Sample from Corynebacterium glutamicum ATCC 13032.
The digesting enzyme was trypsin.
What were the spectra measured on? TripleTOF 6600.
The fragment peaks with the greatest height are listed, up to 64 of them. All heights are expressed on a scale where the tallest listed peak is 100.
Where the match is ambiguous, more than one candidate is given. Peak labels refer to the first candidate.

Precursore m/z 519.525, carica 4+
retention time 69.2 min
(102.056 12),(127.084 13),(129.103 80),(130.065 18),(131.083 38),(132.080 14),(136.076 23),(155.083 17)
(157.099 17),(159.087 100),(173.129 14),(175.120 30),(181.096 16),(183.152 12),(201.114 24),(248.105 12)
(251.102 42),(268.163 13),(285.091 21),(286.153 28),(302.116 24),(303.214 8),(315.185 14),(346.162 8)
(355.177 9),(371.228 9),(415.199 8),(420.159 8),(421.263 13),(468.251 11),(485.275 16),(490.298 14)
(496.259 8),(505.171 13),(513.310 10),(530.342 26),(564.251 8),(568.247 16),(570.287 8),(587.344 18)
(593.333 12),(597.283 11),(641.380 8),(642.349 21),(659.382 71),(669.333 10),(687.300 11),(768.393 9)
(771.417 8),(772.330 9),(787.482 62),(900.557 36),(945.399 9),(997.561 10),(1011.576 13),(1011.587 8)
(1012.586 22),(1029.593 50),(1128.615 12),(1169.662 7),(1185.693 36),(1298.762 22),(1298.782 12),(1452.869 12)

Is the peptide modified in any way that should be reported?
Modifications to report: none.

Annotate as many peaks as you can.
y1 +R at 175.120; y2 +K at 303.214; y4 +NI at 530.342; y5 +E at 659.382; y6 +K at 787.482; y7 +L at 900.557; y8 +E at 1029.593; y10 +GV at 1185.693; y11 +L at 1298.782; y13 +GP at 1452.869; y4-NH3 at 513.310; y5-H2O at 641.380; y5-NH3 at 642.349; y8-H2O at 1011.587; y8-NH3 at 1012.586; a2 at 131.083; internal ELK at 371.228; internal LKEN at 485.275; imm(E) at 102.056; imm(Y) at 136.076

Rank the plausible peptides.
SAWDYGPLGVELKENIKR
Assignment confidence: 99%

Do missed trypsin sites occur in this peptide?
missed=2; after K13 and K17.

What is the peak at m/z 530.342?
m/z 530.342 is identified as y4, representing the last 4 residues (NIKR), charge 1+.

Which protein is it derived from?
Glycine--tRNA ligase (glyQS, Q8NNC6), residues 32 to 49.